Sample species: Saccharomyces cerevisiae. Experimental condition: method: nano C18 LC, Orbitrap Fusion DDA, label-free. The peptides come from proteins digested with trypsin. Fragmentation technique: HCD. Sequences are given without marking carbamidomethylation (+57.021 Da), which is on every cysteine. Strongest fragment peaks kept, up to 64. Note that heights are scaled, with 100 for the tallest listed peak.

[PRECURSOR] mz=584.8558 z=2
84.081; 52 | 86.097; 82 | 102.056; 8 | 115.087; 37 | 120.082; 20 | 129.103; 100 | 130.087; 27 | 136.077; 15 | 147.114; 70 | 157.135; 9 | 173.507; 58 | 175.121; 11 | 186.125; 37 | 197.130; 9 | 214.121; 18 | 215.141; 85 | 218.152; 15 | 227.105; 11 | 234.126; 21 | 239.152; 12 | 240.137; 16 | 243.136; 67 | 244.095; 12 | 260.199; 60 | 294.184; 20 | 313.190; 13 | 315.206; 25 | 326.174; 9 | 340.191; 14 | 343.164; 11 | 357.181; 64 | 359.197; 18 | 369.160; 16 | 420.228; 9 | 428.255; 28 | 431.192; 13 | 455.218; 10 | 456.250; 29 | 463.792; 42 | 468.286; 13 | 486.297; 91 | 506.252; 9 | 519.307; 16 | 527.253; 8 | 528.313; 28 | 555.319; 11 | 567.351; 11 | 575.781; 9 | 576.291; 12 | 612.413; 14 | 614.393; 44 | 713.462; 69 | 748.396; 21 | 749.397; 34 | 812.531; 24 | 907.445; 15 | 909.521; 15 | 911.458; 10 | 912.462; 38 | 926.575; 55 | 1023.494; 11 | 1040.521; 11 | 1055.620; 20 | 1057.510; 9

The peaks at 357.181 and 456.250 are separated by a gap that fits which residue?
The residue matching the gap of 99.069 is valine (V), residue mass 99.068.

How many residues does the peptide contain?
Length: 10 residues.

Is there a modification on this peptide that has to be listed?
No.

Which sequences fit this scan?
LENVVKPEIK [almost certain, 99%]

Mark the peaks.
84.081 [immonium K-NH3] | 86.097 [immonium L/I] | 102.056 [immonium E] | 129.103 [y1-H2O] | 130.087 [y1-NH3] | 147.114 [y1] | 186.125 [int. NV-CO] | 214.121 [int. NV] | 215.141 [a2] | 227.105 [int. PE] | 243.136 [b2] | 244.095 [int. EN] | 260.199 [y2] | 313.190 [int. NVV] | 340.191 [int. PEI] | 343.164 [int. ENV] | 357.181 [b3] | 428.255 [a4] | 456.250 [b4] | 463.792 [y8++] | 468.286 [y4-H2O] | 486.297 [y4] | 519.307 [y9-H2O++] | 528.313 [y9++] | 555.319 [b5] | 614.393 [y5] | 713.462 [y6] | 812.531 [y7] | 909.521 [b8] | 926.575 [y8] | 1055.620 [y9]

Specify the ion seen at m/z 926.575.
m/z 926.575 is due to y8, that is, the last 8 residues (NVVKPEIK), charge 1+.